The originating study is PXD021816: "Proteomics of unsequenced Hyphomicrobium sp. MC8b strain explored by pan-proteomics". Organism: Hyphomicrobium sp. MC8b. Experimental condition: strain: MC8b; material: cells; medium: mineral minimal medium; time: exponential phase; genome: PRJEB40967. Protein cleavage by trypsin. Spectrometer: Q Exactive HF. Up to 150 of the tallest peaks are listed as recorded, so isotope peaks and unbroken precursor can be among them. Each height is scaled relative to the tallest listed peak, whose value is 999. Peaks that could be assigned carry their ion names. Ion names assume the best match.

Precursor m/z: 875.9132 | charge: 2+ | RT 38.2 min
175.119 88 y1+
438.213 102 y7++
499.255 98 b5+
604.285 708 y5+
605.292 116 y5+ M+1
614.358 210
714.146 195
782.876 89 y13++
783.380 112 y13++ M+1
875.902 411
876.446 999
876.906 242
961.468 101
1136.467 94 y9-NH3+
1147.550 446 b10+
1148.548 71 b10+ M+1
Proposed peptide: ADLQAVYDRDPAC[Carbamidomethyl]TR (confidence 0.90)
Mass error: +0.8 ppm; Bonds covered: 5 of 14; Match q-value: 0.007; Precursor neutral mass: 1749.812 Da